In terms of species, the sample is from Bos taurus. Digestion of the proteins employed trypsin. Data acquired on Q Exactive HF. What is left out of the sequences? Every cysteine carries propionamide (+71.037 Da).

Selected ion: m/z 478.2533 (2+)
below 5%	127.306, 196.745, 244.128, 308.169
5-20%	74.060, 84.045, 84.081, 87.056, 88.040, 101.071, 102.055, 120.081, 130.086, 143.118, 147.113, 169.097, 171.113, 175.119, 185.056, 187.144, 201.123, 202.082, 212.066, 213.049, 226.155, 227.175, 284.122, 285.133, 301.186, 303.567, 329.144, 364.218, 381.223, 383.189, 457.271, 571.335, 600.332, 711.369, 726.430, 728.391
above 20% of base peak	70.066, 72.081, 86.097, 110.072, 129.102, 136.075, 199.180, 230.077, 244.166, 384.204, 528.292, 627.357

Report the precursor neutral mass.
954.492 Da, which is the difference m/z − 1.00728 multiplied by 2.

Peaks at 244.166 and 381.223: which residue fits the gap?
The gap comes to 137.057. The residue that fits is histidine (H), residue mass 137.059.

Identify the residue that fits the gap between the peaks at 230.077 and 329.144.
Measured gap 99.067 versus residue mass 99.068: a match to valine (V).

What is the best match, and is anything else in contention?
DNVVFHPK [0.99]

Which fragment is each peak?
m/z 70.066: imm. P
m/z 72.081: imm. V
m/z 84.081: imm. K-NH3
m/z 87.056: imm. N
m/z 88.040: a1
m/z 110.072: imm. H
m/z 120.081: imm. F
m/z 129.102: y1-H2O
m/z 130.086: y1-NH3
m/z 147.113: y1
m/z 202.082: a2
m/z 212.066: b2-H2O
m/z 213.049: b2-NH3
m/z 226.155: y2-H2O
m/z 230.077: b2
m/z 244.166: y2
m/z 285.133: FH internal
m/z 329.144: b3
m/z 381.223: y3
m/z 384.204: VFH internal
m/z 528.292: y4
m/z 627.357: y5
m/z 726.430: y6